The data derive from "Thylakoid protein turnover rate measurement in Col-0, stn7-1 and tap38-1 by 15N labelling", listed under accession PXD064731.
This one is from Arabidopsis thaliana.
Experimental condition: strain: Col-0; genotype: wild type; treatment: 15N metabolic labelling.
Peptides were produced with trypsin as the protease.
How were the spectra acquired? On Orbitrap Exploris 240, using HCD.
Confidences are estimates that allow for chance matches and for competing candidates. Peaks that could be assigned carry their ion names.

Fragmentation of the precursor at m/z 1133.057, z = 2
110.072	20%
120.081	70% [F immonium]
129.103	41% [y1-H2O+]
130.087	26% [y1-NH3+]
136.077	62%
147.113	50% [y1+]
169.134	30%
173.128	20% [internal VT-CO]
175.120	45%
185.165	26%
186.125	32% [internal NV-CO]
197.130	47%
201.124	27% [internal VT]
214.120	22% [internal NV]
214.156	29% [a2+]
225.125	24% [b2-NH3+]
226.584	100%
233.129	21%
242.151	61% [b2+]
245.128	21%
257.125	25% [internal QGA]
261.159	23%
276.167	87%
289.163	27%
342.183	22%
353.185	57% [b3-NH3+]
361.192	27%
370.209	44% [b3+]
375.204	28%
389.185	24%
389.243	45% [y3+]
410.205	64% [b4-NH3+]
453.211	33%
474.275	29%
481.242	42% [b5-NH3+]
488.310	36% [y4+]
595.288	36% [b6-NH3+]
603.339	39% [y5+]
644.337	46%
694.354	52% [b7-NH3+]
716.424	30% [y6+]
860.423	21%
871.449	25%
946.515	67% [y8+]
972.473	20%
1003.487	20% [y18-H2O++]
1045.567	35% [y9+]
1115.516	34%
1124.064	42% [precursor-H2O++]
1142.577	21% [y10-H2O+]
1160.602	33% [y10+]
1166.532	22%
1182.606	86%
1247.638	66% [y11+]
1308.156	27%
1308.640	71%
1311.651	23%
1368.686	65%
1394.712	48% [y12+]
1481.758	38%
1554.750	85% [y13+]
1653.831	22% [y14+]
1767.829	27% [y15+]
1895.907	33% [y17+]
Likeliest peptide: QLQGANVC[+57.0215]FSDVTELDVLEK
Conf.: 0.99
Modifications: carbamidomethylation on C8; Chemical formula: C97H157N25O35S; Calculated mass: 2264.0995 Da; Intensity explained: 54%; Backbone bonds with an ion: 15 of 19; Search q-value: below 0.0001